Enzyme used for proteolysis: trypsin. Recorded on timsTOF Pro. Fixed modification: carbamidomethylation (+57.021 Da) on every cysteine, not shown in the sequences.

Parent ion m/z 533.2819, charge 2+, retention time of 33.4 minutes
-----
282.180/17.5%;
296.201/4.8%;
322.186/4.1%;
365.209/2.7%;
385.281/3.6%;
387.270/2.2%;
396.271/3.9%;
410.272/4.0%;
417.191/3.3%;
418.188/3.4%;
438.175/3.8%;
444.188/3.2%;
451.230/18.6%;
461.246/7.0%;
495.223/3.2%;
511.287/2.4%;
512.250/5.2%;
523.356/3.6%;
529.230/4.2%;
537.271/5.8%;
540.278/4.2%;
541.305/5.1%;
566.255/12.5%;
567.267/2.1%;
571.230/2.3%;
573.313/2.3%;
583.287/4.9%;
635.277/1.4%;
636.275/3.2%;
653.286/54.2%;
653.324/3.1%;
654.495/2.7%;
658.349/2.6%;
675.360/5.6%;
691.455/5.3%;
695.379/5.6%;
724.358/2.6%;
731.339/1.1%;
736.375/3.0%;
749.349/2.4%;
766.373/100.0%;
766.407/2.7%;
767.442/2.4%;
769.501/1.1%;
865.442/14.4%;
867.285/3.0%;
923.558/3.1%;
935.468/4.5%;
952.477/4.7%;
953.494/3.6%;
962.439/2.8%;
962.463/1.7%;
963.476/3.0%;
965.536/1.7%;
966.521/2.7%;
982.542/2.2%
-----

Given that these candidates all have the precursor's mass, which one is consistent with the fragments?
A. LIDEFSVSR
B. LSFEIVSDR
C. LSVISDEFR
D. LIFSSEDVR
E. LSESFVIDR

Best fit: C

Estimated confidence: confident, 99%
Annotation: 322.186 y2, 451.230 y3, 566.255 y4, 653.286 y5, 766.373 y6, 865.442 y7, 952.477 y8, 635.277 y5-H2O, 749.349 y6-NH3, 282.180 b3-H2O